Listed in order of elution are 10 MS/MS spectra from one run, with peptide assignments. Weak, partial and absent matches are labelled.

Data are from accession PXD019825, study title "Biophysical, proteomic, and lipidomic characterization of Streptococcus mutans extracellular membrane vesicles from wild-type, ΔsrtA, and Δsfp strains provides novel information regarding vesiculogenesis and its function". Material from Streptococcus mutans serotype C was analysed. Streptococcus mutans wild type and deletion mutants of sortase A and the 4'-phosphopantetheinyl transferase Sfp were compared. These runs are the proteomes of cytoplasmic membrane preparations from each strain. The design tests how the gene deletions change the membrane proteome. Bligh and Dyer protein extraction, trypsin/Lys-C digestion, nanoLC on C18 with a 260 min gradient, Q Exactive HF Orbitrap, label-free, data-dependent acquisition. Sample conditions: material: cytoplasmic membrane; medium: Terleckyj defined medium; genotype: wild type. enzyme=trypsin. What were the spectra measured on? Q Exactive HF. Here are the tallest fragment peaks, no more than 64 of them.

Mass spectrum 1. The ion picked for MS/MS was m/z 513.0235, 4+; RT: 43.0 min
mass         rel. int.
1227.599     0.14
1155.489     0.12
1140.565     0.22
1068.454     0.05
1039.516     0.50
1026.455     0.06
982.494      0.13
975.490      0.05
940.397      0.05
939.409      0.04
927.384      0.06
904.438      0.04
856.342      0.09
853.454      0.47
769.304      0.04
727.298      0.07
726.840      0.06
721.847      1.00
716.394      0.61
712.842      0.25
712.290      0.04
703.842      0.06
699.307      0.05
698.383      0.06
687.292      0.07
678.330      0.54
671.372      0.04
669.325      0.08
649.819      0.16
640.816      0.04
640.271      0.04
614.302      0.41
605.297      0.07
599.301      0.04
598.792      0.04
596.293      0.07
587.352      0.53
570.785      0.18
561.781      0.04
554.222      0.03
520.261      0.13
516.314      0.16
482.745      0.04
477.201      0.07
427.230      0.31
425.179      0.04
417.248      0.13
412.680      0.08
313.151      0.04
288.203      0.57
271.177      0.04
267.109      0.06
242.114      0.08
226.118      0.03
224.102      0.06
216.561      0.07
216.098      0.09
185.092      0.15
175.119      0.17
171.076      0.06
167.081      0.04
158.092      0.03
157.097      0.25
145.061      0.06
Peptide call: SSNKNFIGLLAANSNENKK
Reliability: tentative, 60%
Competing matches: another sequence or form [tentative, 40%]
Fragment annotation:
- y8+, 904.438
- y9+, 975.490
- b6+, 678.330

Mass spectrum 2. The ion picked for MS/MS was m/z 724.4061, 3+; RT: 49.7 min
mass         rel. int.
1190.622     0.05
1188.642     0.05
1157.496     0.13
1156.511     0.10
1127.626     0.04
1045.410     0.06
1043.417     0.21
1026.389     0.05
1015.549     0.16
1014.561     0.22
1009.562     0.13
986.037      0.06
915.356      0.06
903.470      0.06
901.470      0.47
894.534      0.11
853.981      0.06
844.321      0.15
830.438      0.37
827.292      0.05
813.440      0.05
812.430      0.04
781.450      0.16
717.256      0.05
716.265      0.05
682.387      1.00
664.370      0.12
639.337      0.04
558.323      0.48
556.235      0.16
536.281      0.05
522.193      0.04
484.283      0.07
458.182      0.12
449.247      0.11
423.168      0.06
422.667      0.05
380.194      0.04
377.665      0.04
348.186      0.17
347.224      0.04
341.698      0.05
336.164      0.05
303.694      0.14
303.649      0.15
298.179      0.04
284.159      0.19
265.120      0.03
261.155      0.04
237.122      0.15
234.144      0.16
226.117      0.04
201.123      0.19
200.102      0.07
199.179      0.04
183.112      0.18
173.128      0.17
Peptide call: VTTYGLKDKGVDLVPTHLSK
Reliability: fairly confident, 90%
Monoisotopic mass: 2170.1998 Da
Share of listed intensity explained: 41%
Fragment annotation:
- y2+, 234.144
- y3+, 347.224
- y4+, 484.283
- y6+, 682.387
- y6++, 341.698
- y7+, 781.450
- y8+, 894.534
- y9+, 1009.562
- y16++, 853.981
- y18++, 986.037
- b2+, 201.123
- b12++, 639.337
- y6-H2O+, 664.370
- b2-H2O+, 183.112
- b3-H2O+, 284.159
- a2+, 173.128
- internal PTH, 336.164
- internal PTHL, 449.247
- internal PTHLS, 536.281

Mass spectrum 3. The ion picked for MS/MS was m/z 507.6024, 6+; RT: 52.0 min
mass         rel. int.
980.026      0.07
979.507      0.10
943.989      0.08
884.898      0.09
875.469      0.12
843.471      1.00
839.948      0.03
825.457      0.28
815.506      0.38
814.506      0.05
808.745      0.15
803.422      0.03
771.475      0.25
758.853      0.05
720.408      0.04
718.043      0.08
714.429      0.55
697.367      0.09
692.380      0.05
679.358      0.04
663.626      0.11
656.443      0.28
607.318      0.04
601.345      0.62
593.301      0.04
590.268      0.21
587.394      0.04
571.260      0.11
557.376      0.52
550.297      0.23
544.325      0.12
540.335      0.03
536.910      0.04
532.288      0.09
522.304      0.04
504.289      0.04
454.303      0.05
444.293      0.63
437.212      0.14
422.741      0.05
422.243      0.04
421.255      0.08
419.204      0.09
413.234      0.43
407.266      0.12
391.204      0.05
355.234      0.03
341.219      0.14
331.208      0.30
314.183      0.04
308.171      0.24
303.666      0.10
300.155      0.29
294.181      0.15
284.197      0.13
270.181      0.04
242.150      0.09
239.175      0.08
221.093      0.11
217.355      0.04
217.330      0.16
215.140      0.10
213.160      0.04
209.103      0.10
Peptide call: IAVIGYGSQGHAHAQNLRDSGHDVIIGVR
Reliability: fairly confident, 90%
Monoisotopic mass: 3039.5751 Da
Share of listed intensity explained: 30%
Fragment annotation:
- y3+, 331.208
- y4+, 444.293
- y5+, 557.376
- y6+, 656.443
- y7+, 771.475
- y15++, 839.948
- y16++, 875.469
- y17++, 943.989
- y18++, 979.507
- y20+++, 718.043
- y23+++, 808.745
- b3+, 284.197
- b5+, 454.303
- y3-NH3+, 314.183
- internal VIG, 270.181
- internal AVIG, 341.219

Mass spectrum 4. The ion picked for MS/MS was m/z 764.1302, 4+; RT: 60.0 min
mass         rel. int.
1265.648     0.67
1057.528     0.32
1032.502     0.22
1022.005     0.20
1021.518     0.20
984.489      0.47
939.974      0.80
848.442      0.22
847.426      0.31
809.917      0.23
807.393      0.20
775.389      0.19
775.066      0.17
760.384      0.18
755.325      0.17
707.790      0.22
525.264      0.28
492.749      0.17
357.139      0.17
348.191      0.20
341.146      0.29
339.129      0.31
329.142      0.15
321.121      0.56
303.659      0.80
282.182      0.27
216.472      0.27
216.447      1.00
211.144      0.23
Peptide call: EASSIGADPIAYPKEQMPLAHSNNIANSK
Reliability: fairly confident, 90%
Monoisotopic mass: 3052.4924 Da
Share of listed intensity explained: 41%
Fragment annotation:
- y3+, 348.191
- y7+, 760.384
- y8+, 847.426
- y9+, 984.489
- y9++, 492.749
- y12+, 1265.648
- y17++, 939.974
- y18++, 1021.518
- y21+++, 775.066
- b4-H2O+, 357.139
- internal PIA, 282.182
- internal GADP, 341.146

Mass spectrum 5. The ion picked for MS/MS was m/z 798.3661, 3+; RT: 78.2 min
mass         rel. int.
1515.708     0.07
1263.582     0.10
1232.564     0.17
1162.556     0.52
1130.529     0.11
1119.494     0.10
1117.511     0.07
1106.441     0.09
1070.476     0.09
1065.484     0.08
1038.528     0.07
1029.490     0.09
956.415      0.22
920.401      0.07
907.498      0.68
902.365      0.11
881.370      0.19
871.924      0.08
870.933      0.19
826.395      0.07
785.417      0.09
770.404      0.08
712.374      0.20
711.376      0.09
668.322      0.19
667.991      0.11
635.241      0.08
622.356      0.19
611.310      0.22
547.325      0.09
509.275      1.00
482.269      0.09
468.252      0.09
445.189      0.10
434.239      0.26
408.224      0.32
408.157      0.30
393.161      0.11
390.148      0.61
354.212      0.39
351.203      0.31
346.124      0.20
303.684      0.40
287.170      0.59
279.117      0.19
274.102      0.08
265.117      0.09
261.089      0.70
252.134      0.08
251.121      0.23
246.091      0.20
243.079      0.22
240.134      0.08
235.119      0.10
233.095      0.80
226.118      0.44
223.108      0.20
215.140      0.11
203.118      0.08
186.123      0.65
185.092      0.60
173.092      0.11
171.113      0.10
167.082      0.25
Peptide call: EMFMNPQKQETEDYITGKFG
Reliability: confident, 99%
Monoisotopic mass: 2392.0715 Da
Share of listed intensity explained: 47%
Fragment annotation:
- y2+, 223.108
- y3+, 351.203
- y4+, 408.224
- y5+, 509.275
- y6+, 622.356
- y7+, 785.417
- y9+, 1029.490
- y10+, 1130.529
- y13+, 1515.708
- y15++, 870.933
- b2+, 261.089
- b3+, 408.157
- b2-H2O+, 243.079
- b3-H2O+, 390.148
- b5-H2O+, 635.241
- a2+, 233.095
- internal TGK, 287.170
- internal TED, 346.124
- internal PQK, 354.212
- internal FMN, 393.161
- internal TGKF, 434.239
- internal PQKQ, 482.269

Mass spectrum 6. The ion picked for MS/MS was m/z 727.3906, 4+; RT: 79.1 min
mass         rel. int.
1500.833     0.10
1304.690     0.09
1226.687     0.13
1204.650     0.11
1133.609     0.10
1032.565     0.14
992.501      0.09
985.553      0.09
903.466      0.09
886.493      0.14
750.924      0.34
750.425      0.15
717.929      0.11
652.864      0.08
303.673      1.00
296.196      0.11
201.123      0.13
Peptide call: SINSDKLAYQMGVPVVATSALKNTGVDK
Reliability: tentative, 60%
Competing matches: another sequence or form [tentative, 40%]
Fragment annotation:
- y10+, 1032.565
- y11+, 1133.609
- y12+, 1204.650
- y15++, 750.425
- b2+, 201.123
- b9+, 992.501
- internal VPV, 296.196

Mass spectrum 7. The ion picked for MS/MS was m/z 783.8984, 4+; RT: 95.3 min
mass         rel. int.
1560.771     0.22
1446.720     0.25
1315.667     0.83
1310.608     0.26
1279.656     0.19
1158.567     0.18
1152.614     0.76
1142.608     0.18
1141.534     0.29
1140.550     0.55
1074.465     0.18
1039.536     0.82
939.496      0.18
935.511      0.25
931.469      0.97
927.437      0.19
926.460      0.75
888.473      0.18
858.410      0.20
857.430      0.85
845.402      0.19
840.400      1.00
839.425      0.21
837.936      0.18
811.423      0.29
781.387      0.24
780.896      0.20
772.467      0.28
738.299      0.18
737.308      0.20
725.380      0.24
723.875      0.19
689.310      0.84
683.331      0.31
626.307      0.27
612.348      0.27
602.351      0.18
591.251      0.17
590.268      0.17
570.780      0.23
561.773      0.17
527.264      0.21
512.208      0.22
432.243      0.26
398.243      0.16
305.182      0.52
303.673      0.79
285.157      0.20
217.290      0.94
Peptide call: QTLKGDVDVDSISTLNMYLLDKTNYTGK
Reliability: fairly confident, 90%
Monoisotopic mass: 3131.5696 Da
Share of listed intensity explained: 59%
Fragment annotation:
- y3+, 305.182
- y6+, 683.331
- y7+, 811.423
- y8+, 926.460
- y9+, 1039.536
- y10+, 1152.614
- y11+, 1315.667
- y12+, 1446.720
- y12++, 723.875
- y13+, 1560.771
- y13++, 780.896
- y16++, 931.469
- b8+, 857.430
- b11+, 1158.567
- b6-NH3+, 626.307
- b7-NH3+, 725.380
- b8-H2O+, 839.425
- b8-NH3+, 840.400
- b9-NH3+, 939.496
- b10-H2O++, 527.264
- b11-H2O+, 1140.550
- b11-NH3+, 1141.534
- b11-H2O++, 570.780

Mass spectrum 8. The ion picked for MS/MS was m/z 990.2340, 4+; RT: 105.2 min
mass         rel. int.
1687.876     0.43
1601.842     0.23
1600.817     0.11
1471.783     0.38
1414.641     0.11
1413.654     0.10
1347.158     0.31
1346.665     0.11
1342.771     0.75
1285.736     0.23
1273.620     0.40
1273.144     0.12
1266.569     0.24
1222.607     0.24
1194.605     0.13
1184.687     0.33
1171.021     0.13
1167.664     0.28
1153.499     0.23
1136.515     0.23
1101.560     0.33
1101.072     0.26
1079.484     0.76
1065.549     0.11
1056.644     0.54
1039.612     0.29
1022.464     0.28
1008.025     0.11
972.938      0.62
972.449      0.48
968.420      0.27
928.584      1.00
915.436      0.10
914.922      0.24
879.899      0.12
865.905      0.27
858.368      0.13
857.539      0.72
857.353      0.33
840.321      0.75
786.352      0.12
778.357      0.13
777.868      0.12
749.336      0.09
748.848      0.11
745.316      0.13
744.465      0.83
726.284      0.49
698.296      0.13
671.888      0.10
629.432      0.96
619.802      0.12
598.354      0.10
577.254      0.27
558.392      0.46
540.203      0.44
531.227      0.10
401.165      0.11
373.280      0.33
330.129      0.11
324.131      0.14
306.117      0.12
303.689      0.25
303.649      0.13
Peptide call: HGESEWNKANLFTGWADVDLSEEGTQQAIDAGKLIK
Reliability: confident, 99%
Monoisotopic mass: 3956.9181 Da
Share of listed intensity explained: 75%
Fragment annotation:
- y3+, 373.280
- y5+, 558.392
- y6+, 629.432
- y7+, 744.465
- y8+, 857.539
- y9+, 928.584
- y10+, 1056.644
- y11+, 1184.687
- y12+, 1285.736
- y13+, 1342.771
- y13++, 671.888
- y14+, 1471.783
- y16+, 1687.876
- y19++, 1008.025
- y20++, 1065.549
- y21++, 1101.072
- y23++, 1222.607
- y24++, 1273.144
- y25++, 1346.665
- b3+, 324.131
- b5+, 540.203
- b6+, 726.284
- b7+, 840.321
- b8+, 968.420
- b10+, 1153.499
- b10++, 577.254
- b11+, 1266.569
- b12+, 1413.654
- b14++, 786.352
- b16++, 914.922
- b17++, 972.449
- b19++, 1079.484
- y10-NH3+, 1039.612
- y11-NH3+, 1167.664
- b3-H2O+, 306.117
- b13-H2O++, 748.848
- b13-NH3++, 749.336
- b21-NH3++, 1171.021
- internal DVD, 330.129
- internal ADVD, 401.165
- y25++ 13C, 1347.158

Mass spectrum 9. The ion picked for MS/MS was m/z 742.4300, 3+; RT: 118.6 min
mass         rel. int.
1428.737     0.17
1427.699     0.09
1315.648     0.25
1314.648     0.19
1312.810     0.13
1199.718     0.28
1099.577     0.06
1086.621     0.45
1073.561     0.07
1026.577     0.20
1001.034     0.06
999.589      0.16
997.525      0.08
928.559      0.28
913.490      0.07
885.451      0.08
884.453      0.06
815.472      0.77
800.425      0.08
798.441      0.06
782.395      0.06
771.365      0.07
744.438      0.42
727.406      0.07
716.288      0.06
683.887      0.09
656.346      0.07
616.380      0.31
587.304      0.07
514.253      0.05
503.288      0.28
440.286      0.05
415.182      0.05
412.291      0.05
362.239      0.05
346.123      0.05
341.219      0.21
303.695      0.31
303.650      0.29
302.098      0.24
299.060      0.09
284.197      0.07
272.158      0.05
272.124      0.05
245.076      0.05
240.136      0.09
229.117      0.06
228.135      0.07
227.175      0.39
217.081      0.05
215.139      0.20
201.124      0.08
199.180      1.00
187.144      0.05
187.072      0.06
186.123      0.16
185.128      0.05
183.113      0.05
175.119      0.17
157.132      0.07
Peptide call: LLNVSEEKIISALAQLNLTR
Reliability: confident, 99%
Monoisotopic mass: 2224.2791 Da
Share of listed intensity explained: 67%
Fragment annotation:
- y1+, 175.119
- y4+, 503.288
- y5+, 616.380
- y6+, 744.438
- y7+, 815.472
- y8+, 928.559
- y9+, 999.589
- y10+, 1086.621
- y11+, 1199.718
- y12+, 1312.810
- b2+, 227.175
- b3+, 341.219
- b4+, 440.286
- b8+, 913.490
- b9+, 1026.577
- y3-H2O++, 186.123
- y6-NH3+, 727.406
- y7-NH3+, 798.441
- a2+, 199.180
- a4+, 412.291
- internal AL-CO, 157.132
- internal IS-H2O, 183.113
- internal AL, 185.128
- internal LT-CO, 187.144
- internal IS, 201.124
- internal LT, 215.139
- internal SE, 217.081
- internal LN, 228.135
- internal ISA, 272.158
- internal SEE, 346.123

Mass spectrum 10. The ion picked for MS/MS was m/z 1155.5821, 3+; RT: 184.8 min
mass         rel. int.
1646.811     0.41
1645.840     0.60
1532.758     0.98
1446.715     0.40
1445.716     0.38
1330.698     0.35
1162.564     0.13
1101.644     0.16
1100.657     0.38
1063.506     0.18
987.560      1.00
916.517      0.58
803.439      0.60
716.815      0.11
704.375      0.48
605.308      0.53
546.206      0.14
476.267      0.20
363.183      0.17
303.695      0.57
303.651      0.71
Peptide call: LLAAGNDFNFVTNVDDILSDDDIAIVVELMGR
Reliability: fairly confident, 90%
Monoisotopic mass: 3463.7181 Da
Share of listed intensity explained: 75%
Fragment annotation:
- y3+, 363.183
- y4+, 476.267
- y5+, 605.308
- y6+, 704.375
- y7+, 803.439
- y8+, 916.517
- y9+, 987.560
- y10+, 1100.657
- y12+, 1330.698
- y13+, 1445.716
- y14+, 1532.758
- y15+, 1645.840
- b10+, 1063.506
- y13+ 13C, 1446.715